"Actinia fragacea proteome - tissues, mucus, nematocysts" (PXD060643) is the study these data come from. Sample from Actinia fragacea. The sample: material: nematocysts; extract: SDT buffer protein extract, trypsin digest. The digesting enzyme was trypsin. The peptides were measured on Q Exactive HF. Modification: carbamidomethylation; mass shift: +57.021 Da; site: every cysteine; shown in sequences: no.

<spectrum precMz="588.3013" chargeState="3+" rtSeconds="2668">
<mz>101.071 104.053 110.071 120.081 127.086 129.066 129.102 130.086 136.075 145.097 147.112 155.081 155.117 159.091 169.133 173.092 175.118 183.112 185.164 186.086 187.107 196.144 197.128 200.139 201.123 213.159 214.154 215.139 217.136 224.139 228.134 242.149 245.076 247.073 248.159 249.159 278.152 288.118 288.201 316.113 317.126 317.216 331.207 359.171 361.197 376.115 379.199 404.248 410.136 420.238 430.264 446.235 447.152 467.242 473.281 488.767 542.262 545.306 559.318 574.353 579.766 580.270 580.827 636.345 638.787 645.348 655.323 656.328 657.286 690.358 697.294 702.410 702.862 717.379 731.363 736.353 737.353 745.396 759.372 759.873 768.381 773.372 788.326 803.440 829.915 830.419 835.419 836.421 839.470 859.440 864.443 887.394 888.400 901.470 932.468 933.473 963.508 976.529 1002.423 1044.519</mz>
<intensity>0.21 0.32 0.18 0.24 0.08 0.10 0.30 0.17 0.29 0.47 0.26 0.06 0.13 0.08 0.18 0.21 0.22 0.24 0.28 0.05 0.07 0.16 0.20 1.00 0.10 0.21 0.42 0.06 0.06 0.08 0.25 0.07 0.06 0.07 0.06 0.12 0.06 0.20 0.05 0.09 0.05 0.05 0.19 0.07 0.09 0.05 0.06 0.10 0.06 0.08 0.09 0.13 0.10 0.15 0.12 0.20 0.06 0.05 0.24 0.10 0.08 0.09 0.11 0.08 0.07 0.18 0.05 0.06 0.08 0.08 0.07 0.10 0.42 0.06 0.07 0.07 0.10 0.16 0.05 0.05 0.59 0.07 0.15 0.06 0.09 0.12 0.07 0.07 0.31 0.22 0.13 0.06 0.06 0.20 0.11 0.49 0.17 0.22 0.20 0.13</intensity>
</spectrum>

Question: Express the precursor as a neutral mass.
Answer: By the relation M = (m/z − 1.00728) × 3, M is 1761.882 Da.

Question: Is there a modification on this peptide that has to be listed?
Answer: No, none to report.

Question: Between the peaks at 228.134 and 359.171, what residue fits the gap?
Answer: Taking the difference yields 131.037, in agreement with methionine (M), residue mass 131.040.

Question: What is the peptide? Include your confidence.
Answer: NLMDEAIHHQGISGIK - 99%

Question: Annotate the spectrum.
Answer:
101.071	Q immonium
104.053	M immonium
110.071	H immonium
129.102	y_1-H2O
130.086	y_1-NH3
147.112	y_1
200.139	a_2
228.134	b_2
316.113	DEA internal
317.216	y_3
359.171	b_3
376.115	MDE internal
404.248	y_4
420.238	y_8 2+
447.152	MDEA internal
488.767	y_9 2+
545.306	y_10 2+
574.353	y_6
580.827	y_11 2+
636.345	y_12-H2O 2+
645.348	y_12 2+
702.410	y_7
702.862	y_13 2+
759.372	y_14-H2O 2+
759.873	y_14-NH3 2+
768.381	y_14 2+
839.470	y_8
976.529	y_9